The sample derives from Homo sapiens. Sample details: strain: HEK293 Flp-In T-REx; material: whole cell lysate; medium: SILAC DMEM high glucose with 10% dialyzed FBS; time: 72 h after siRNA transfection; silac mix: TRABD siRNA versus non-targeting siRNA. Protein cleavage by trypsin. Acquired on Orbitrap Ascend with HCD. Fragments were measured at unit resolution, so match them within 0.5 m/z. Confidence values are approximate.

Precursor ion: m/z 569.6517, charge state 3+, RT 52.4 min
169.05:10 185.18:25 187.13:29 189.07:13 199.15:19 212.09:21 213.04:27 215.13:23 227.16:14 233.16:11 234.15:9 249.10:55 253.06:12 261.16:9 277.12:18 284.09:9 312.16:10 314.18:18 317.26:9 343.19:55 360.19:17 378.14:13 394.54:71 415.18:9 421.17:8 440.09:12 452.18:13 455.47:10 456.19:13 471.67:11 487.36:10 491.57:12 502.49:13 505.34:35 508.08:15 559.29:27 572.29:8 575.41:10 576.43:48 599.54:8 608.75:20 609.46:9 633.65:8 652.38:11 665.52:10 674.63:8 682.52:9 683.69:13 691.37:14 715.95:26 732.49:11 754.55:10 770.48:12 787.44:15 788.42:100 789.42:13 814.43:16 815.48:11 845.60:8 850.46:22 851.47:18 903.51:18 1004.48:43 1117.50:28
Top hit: LYTLVLTDPDAPSR(+10)K(+8) [very strong]
Modifications: a heavy SILAC label on R14 and a heavy SILAC label on K15 | Elemental formula: C64[13C]12H125N13[15N]6O24 | Explained intensity: 48% | Bonds covered: 10 of 14 | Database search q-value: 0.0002 | Protein: Phosphatidylethanolamine-binding protein 1 (PEBP1, P30086) | Measured neutral mass: 1705.933 Da | Residues whose order the peaks leave open: L1-Y2, P12-K15
Identified fragments:
249.10 a2+
277.12 b2+
360.19 b3-H2O+
378.14 b3+
394.54 y7++
452.18 y8++
505.34 y4+
559.29 y10++ or y5-NH3+
572.29 b5-H2O+
576.43 y5+
608.75 y11++
665.52 y12++
691.37 y6+
715.95 y13++
788.42 y7+
789.42 y7+ isotope
903.51 y8+
1004.48 y9+
1117.50 y10+